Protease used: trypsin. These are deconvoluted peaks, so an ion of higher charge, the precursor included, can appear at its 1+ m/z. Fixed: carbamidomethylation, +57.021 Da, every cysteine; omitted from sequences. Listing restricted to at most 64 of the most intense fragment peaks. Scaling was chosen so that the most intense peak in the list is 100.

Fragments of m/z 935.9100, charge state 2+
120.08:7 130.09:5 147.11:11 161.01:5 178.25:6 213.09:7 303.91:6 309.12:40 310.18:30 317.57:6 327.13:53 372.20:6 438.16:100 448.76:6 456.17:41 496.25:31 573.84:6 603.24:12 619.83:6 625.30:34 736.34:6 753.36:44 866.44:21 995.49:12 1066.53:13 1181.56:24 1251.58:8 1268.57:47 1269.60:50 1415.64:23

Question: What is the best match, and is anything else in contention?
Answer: [-17.0265]-QNTEFSDAEIQEWYK (very high)

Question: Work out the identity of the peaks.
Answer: imm. F = 120.08 | y1-NH3 = 130.09 | y1 = 147.11 | b3-H2O = 309.12 | y2 = 310.18 | b3 = 327.13 | b4-H2O = 438.16 | b4 = 456.17 | y3 = 496.25 | b5 = 603.24 | y4 = 625.30 | y5-NH3 = 736.34 | y5 = 753.36 | y6 = 866.44 | y7 = 995.49 | y8 = 1066.53 | y9 = 1181.56 | y10-NH3 = 1251.58 | y10 = 1268.57 | y11 = 1415.64

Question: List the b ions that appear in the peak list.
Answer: b3, b4 and b5.

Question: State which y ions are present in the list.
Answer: y1, y2, y3, y4, y5, y6, y7, y8, y9, y10 and y11.